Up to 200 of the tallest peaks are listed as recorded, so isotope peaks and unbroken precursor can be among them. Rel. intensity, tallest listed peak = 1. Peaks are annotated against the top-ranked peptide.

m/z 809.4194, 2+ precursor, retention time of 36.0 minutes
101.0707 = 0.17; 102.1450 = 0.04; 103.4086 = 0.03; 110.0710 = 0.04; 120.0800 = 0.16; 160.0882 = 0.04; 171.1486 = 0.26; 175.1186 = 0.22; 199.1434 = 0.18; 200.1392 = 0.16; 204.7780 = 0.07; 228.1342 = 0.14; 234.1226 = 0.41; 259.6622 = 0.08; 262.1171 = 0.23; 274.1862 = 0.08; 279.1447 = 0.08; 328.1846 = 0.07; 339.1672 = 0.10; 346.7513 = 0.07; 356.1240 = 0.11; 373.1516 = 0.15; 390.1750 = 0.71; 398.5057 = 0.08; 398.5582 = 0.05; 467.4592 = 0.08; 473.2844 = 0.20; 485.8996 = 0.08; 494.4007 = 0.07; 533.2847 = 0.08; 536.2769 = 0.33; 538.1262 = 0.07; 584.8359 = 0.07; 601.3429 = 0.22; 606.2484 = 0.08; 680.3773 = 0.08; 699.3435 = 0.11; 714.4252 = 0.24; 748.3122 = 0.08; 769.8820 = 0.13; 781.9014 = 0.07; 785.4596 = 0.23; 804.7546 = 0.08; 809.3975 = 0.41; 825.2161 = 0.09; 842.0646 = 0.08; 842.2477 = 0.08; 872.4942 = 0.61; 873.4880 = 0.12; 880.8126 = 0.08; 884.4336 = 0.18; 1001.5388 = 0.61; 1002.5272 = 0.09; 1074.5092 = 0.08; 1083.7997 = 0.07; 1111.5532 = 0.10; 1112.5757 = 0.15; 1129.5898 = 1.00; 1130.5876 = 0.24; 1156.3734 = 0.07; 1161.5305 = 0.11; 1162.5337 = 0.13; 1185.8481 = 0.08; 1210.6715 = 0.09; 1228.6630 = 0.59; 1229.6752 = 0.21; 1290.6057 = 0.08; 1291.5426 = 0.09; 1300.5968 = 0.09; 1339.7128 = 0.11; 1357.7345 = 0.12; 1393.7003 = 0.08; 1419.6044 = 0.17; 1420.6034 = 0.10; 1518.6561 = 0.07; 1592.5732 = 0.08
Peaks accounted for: 175.1186 (y1) | 274.1862 (y2) | 473.2844 (y4) | 601.3429 (y5) | 714.4252 (y6) | 785.4596 (y7) | 872.4942 (y8) | 1001.5388 (y9) | 1129.5898 (y10) | 1228.6630 (y11) | 262.1171 (b2) | 390.1750 (b3) | 1112.5757 (y10-NH3) | 1210.6715 (y11-H2O) | 1339.7128 (y12-NH3) | 373.1516 (b3-NH3) | 234.1226 (a2) | 200.1392 (int. QV-CO) | 228.1342 (int. QV) | 101.0707 (Q immonium) | 120.0800 (F immonium) | 1130.5876 (y10 M+1) | 1229.6752 (y11 M+1)
Proposed peptides:
1. NFQVQESALQAQVR (99%)
Modified residues: none
Elemental formula: C69H112N22O23
Theoretical neutral mass: 1616.8271 Da
Error: -1.7 ppm
Share of listed intensity explained: 56%
Bonds covered: 11 of 13
Order not fixed by the main ion series: N1-F2, A11-Q12

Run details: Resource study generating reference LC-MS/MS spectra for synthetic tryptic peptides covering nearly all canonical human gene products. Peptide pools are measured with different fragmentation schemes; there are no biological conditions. Sample details: run type: standard. The experiment used HCD for fragmentation. No biological sample was used; the peptides were synthesised.